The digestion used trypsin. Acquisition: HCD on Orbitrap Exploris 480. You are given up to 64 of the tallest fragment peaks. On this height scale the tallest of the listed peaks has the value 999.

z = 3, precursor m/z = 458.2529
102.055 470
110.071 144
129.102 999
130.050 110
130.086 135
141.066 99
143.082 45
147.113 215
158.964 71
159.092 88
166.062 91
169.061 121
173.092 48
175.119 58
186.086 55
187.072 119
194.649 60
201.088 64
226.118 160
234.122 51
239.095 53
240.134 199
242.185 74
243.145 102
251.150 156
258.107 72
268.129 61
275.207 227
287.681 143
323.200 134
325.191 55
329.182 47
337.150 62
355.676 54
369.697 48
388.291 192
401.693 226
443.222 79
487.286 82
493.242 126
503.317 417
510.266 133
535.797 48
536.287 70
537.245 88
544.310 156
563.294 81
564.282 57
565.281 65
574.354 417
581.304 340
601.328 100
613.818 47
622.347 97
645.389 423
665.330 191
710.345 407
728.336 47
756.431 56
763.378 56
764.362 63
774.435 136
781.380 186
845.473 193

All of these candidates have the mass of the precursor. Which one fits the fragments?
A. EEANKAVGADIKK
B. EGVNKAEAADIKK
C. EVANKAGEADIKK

Candidate B: EGVNKAEAADIKK. Series b and y, matched ions: 10 for A, 16 for B and 10 for C.

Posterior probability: 0.99
Ion assignments:
- y1, 147.113
- y2, 275.207
- y3, 388.291
- y3^2+, 194.649
- y4, 503.317
- y5, 574.354
- y5^2+, 287.681
- y6, 645.389
- y6^2+, 323.200
- y7, 774.435
- y8, 845.473
- y9^2+, 487.286
- y10^2+, 544.310
- y12^2+, 622.347
- b2, 187.072
- b12^2+, 613.818
- y1-H2O, 129.102
- y1-NH3, 130.086
- y7-H2O, 756.431
- y10-NH3^2+, 535.797
- b2-H2O, 169.061
- b3-H2O, 268.129
- b5-H2O, 510.266
- b6-H2O, 581.304
- b7-H2O, 710.345
- b7-H2O^2+, 355.676
- b8-H2O, 781.380
- a1, 102.055
- int. AA, 143.082
- int. AE-CO, 173.092
- int. AE, 201.088
- int. IK, 242.185
- int. NK, 243.145
- int. AAD, 258.107
- int. KAE, 329.182
- int. NKAE, 443.222